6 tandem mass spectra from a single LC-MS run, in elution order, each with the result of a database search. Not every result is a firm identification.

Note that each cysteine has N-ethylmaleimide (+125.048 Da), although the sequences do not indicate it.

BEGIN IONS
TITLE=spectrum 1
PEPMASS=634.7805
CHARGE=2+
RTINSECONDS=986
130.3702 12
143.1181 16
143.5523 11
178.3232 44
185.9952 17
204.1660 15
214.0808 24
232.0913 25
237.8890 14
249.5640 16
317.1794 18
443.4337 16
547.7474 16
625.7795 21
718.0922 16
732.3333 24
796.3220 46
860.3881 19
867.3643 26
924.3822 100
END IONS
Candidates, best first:
  SSGLGANDM(ox)TSGR	probable
Precursor neutral mass: 1267.546 Da; Order not fixed by the main ion series: N7-R13
Marked peaks: y7 (796.3220); y8 (867.3643); y9 (924.3822); y11++ (547.7474); b3 (232.0913); y9-CH4SO (860.3881); b3-H2O (214.0808); prec-H2O++ (625.7795)

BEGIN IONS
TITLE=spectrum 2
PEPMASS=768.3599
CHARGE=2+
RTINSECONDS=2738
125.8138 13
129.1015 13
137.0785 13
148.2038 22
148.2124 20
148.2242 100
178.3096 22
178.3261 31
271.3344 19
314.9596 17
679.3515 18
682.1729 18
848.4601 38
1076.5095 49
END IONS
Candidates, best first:
  TGDSVCPDIYGRK	uncertain
Precursor neutral mass: 1534.705 Da
Marked peaks: y7 (848.4601); y8 (1076.5095); y1-H2O (129.1015)

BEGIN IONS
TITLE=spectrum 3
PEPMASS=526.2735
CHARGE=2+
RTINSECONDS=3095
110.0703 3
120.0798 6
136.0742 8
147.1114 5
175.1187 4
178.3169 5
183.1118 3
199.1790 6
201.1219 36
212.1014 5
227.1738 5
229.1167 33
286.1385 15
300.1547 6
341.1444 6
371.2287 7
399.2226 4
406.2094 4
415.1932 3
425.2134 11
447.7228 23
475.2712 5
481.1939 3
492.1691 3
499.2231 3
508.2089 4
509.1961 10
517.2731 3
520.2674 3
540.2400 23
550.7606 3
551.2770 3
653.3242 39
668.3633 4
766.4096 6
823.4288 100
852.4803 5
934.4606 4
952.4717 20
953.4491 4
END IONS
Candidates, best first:
  VEGLLDYSR	secure
Precursor neutral mass: 1050.532 Da; Order not fixed by the main ion series: Y7-S8
Marked peaks: y1 (175.1187); y3 (425.2134); y4 (540.2400); y5 (653.3242); y6 (766.4096); y7 (823.4288); y8 (952.4717); b2 (229.1167); b3 (286.1385); b4 (399.2226); y8-H2O (934.4606); a2 (201.1219); a4 (371.2287); prec-H2O++ (517.2731); int LL-CO (199.1790); int LL (227.1738); int EGL (300.1547); imm(Y) (136.0742)

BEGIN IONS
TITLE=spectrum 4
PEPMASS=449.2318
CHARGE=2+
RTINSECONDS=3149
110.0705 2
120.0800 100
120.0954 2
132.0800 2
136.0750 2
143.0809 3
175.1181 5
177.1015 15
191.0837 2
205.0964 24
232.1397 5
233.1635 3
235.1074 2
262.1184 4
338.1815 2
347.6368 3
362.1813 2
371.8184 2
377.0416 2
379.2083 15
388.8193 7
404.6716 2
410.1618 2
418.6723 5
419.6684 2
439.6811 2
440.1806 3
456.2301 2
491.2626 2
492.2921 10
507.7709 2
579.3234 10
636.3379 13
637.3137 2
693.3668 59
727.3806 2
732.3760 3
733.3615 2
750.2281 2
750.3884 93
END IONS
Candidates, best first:
  FGGGSLFGR	secure
Precursor neutral mass: 896.449 Da; Order not fixed by the main ion series: none
Marked peaks: y1 (175.1181); y2 (232.1397); y3 (379.2083); y4 (492.2921); y5 (579.3234); y7 (693.3668); y8 (750.3884); b2 (205.0964); b3 (262.1184); y3-NH3 (362.1813); y7-H2O++ (338.1815); y8-H2O (732.3760); y8-NH3 (733.3615); a2 (177.1015); imm(F) (120.0800)

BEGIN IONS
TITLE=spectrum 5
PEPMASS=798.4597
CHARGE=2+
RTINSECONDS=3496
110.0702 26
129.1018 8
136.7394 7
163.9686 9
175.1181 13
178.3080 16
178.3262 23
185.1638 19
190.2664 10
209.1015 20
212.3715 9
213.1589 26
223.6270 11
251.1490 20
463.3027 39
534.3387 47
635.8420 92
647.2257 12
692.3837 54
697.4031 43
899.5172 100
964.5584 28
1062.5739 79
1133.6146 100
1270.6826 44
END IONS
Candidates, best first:
  LVIHAYPAVIATAEK	probable
Precursor neutral mass: 1594.905 Da; Order not fixed by the main ion series: L1-V2, P7-V9, I10-K15
Marked peaks: y9 (899.5172); y10 (1062.5739); y11 (1133.6146); y12 (1270.6826); y12++ (635.8420); y13++ (692.3837); b2 (213.1589); b4 (463.3027); b5 (534.3387); b6 (697.4031); b9 (964.5584); y1-H2O (129.1018); a2 (185.1638); int HA (209.1015); int IH (251.1490); imm(H) (110.0702)

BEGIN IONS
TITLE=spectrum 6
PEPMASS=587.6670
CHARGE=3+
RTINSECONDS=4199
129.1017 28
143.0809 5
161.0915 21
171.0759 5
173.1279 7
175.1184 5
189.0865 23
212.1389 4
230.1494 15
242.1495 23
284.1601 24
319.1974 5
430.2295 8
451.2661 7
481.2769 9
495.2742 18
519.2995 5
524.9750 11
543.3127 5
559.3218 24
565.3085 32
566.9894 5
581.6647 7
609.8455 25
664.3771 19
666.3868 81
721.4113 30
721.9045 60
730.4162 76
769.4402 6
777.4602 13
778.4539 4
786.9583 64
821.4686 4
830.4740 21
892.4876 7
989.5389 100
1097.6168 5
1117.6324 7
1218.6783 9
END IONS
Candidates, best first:
  TSLQLTKPDIVNYLR	secure
Precursor neutral mass: 1759.979 Da; Order not fixed by the main ion series: Y13-L14
Marked peaks: y1 (175.1184); y3 (451.2661); y4 (565.3085); y5 (664.3771); y6 (777.4602); y7 (892.4876); y8 (989.5389); y8++ (495.2742); y9 (1117.6324); y9++ (559.3218); y10 (1218.6783); y10++ (609.8455); y11++ (666.3868); y12++ (730.4162); y13++ (786.9583); y13+++ (524.9750); y14++ (830.4740); b2 (189.0865); b4 (430.2295); b5 (543.3127); b10 (1097.6168); y12-H2O++ (721.4113); y12-NH3++ (721.9045); y14-H2O++ (821.4686); b2-H2O (171.0759); b3-H2O (284.1601); a2 (161.0915); prec-H2O+++ (581.6647); int TK-H2O (212.1389); int TK (230.1494); int LQ (242.1495)

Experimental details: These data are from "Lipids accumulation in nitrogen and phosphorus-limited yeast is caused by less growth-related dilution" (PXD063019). Organisms in this study: Yarrowia lipolytica and Rhodotorula toruloides. Conditions of this sample: strain: IFO0880; material: cells; method: label-free data-dependent acquisition, Orbitrap Fusion Lumos. Digested with trypsin. These are HCD spectra.